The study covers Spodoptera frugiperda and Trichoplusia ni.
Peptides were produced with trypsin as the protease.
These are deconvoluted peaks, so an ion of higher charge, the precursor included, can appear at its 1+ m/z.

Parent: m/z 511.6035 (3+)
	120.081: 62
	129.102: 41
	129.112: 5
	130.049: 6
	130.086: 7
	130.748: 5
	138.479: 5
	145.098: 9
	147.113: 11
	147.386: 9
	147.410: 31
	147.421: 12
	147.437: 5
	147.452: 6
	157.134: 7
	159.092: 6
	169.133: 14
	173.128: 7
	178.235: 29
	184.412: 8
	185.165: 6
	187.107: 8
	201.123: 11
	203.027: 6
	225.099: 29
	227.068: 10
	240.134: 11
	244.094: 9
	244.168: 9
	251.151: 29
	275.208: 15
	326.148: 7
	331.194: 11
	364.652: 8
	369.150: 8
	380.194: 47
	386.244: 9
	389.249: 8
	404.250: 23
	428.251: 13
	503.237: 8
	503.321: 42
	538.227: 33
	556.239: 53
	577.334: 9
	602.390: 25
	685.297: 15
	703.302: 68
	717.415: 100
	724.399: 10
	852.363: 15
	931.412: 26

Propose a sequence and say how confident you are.
SHTTEFLDVVEKK [confident, 99%]

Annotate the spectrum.
147.113: y1 +K, 275.208: y2 +K, 404.250: y3 +E, 503.321: y4 +V, 602.390: y5 +V, 717.415: y6 +D, 225.099: b2 +SH, 326.148: b3 +T, 556.239: b5 +TE, 703.302: b6 +F, 931.412: b8 +LD, 129.102: y1-H2O, 130.086: y1-NH3, 386.244: y3-H2O, 538.227: b5-H2O, 685.297: b6-H2O, 120.081: immonium F